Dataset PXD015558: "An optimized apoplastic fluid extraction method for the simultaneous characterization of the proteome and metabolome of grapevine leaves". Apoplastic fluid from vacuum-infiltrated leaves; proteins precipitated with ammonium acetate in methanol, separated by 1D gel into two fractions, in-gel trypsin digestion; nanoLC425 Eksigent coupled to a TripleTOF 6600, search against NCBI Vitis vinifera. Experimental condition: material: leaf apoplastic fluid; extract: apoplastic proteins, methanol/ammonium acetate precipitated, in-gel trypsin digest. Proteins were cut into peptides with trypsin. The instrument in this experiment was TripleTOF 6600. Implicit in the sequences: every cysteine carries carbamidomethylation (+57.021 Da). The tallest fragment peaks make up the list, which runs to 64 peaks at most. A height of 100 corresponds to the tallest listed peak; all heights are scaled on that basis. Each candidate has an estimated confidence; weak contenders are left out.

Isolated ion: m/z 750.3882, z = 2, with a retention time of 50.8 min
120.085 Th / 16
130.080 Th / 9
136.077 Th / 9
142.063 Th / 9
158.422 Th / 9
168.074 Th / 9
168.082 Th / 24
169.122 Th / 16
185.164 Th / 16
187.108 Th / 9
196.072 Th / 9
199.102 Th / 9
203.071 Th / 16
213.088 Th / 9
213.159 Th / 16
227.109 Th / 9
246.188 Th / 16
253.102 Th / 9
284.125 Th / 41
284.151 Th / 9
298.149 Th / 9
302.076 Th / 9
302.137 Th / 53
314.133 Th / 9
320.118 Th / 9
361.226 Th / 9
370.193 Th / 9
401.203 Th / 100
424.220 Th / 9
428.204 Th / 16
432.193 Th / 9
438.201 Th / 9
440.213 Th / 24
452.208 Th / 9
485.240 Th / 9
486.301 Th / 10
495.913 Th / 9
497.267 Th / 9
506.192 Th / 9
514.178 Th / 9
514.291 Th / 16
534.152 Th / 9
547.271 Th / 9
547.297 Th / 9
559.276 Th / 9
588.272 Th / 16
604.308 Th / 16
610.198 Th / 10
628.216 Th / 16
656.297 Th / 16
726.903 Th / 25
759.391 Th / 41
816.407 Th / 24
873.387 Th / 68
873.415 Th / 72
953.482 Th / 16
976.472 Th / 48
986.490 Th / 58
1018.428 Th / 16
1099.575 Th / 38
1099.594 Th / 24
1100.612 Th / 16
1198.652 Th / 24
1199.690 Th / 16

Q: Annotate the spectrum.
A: 246.188 -> y2 +VK, 547.297 -> y4 +WD, 759.391 -> y6 +PD, 816.407 -> y7 +G, 873.415 -> y8 +G, 986.490 -> y9 +L, 1099.575 -> y10 +I, 1198.652 -> y11 +V, 203.071 -> b2 +DS, 302.137 -> b3 +V, 401.203 -> b4 +V, 514.291 -> b5 +I, 953.482 -> b10, 428.204 -> y8-18(2+), 485.240 -> y9-17(2+), 284.125 -> b3-18, 486.301 -> a5, 185.164 -> internal VI-28, 187.108 -> internal SV, 213.088 -> internal PD, 213.159 -> internal VI

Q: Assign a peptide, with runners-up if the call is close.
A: DSVVILGGPDWDVK (confidence 0.99)

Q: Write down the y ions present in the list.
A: y2, y4, y6, y7, y8, y9, y10 and y11.